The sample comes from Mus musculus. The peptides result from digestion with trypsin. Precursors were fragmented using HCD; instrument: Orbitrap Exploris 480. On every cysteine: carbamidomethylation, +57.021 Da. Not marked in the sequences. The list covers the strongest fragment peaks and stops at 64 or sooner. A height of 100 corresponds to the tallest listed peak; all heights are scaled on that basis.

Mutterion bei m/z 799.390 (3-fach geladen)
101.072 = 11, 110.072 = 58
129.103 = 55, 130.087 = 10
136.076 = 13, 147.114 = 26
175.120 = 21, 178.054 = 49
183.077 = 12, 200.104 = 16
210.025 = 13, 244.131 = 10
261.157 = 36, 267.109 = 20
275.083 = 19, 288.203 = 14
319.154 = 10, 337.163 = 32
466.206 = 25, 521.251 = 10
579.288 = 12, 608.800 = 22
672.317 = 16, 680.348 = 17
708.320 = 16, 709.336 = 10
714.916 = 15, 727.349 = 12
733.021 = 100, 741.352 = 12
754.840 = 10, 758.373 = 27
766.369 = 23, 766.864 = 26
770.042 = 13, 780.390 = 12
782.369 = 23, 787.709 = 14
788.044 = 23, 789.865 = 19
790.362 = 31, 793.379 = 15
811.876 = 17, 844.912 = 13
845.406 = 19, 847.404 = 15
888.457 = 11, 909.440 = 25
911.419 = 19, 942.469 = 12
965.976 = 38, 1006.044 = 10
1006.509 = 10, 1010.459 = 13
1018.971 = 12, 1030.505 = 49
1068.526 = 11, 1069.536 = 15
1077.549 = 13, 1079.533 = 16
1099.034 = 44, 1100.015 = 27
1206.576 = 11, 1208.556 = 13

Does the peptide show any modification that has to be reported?
No, there is none to report.

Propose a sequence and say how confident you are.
{"AQHELEEAEERADIAESQVNK": "90%"}

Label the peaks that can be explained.
* 147.114 = y1 +K
* 261.157 = y2 +N
* 680.348 = y12^2
* 780.390 = y14^2 +AE
* 844.912 = y15^2 +E
* 909.440 = y16^2 +E
* 965.976 = y17^2 +L
* 1030.505 = y18^2 +E
* 1099.034 = y19^2 +H
* 733.021 = y19^3
* 200.104 = b2 +AQ
* 337.163 = b3 +H
* 466.206 = b4 +E
* 579.288 = b5 +L
* 754.840 = b13^2
* 911.419 = b16^2 +IAE
* 1018.971 = b18^2 +SQ
* 129.103 = y1-18
* 130.087 = y1-17
* 244.131 = y2-17
* 758.373 = y7-17
* 183.077 = b2-17
* 319.154 = b3-18
* 1010.459 = b18-17^2
* 793.379 = prec-18^3
* 267.109 = int(HE)
* 101.072 = Imm-Q
* 110.072 = Imm-H